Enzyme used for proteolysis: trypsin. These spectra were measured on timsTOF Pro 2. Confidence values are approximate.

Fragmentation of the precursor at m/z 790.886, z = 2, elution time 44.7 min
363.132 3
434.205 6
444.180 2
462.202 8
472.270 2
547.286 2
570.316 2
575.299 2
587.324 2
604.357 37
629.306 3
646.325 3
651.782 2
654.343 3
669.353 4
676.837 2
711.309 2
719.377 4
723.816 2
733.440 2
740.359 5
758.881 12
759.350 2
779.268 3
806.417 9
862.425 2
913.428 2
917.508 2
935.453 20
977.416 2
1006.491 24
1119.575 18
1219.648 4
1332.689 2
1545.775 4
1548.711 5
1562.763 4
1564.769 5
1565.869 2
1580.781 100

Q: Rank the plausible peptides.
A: TM[+15.9949]NVLAESDPGFKR
Probability correct: 99%

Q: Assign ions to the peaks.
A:
b3 363.132
a4 434.205
b4 462.202
y5-NH3 587.324
y5 604.357
b6-NH3 629.306
b6 646.325
y6 719.377
y13^2+ 740.359
y7 806.417
b9-CH4SO 913.428
y8 935.453
b9 977.416
y9 1006.491
y10 1119.575
y12 1332.689

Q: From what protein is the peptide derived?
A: Protein NOXP20 (FAM114A1, Q8IWE2), residues 238 to 251.